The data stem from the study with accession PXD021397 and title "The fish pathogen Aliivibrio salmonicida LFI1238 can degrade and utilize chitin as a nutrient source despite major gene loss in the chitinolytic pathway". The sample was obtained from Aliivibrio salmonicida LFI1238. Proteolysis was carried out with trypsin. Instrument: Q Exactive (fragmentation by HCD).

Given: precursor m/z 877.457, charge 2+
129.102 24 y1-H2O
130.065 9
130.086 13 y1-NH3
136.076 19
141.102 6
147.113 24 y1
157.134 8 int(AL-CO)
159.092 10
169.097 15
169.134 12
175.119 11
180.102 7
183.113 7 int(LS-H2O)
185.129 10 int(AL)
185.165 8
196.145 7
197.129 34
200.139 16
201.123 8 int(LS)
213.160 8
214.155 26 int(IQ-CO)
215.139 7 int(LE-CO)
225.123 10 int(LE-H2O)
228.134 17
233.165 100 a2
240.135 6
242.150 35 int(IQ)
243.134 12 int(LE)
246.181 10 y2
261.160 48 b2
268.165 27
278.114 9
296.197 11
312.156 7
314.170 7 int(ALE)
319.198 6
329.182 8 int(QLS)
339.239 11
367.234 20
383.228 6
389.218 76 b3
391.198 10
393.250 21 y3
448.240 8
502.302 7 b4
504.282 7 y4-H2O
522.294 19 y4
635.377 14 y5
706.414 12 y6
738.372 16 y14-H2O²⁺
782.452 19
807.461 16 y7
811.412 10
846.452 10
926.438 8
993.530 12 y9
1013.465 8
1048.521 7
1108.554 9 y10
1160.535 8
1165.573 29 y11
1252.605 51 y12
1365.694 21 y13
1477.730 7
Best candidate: FIQLSGDDATALEFVK
Confidence in the match: high, 99%
Calculated monoisotopic mass: 1752.8934 Da
Share of listed intensity explained: 64%
Bond coverage: 13 of 15
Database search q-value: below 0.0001
From protein: 4-hydroxy-tetrahydrodipicolinate synthase (dapA, B6EJT2)
Residues whose order the peaks leave open: F1-I2, D8-A9